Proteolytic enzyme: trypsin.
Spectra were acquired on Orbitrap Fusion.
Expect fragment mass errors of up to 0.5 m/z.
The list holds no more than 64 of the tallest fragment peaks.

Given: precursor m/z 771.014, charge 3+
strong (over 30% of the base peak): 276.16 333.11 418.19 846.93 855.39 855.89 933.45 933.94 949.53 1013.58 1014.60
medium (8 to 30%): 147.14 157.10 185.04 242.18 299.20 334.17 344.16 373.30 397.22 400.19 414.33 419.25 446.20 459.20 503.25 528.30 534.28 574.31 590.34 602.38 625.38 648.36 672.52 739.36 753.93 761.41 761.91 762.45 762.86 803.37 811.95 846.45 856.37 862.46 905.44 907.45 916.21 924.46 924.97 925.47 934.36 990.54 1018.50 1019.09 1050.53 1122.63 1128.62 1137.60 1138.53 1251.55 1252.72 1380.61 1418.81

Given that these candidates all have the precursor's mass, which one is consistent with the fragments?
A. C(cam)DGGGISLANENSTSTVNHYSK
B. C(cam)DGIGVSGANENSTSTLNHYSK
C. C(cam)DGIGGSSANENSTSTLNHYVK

Choice B (C(cam)DGIGVSGANENSTSTLNHYSK). Number of matched b and y ions: 8 for A, 20 for B and 8 for C.

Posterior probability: 0.99
Fragment annotation:
| m/z | ion |
|---|---|
| 147.14 | y1 |
| 276.16 | b2 |
| 333.11 | b3 |
| 397.22 | y3 |
| 418.19 | y11+++ or a4 |
| 446.20 | b4 |
| 503.25 | b5 |
| 534.28 | y4 |
| 574.31 | a6 |
| 602.38 | b6 |
| 648.36 | y5 |
| 761.41 | y6 |
| 811.95 | y15++ |
| 846.45 | y16-H2O++ |
| 855.39 | y16++ |
| 862.46 | y7 |
| 924.46 | y18-H2O++ |
| 933.45 | y18++ |
| 949.53 | y8 |
| 1018.50 | y20++ |
| 1050.53 | y9 |
| 1137.60 | y10 |
| 1138.53 | y10 isotope |
| 1251.55 | y11 |
| 1252.72 | y11 isotope |
| 1380.61 | y12 |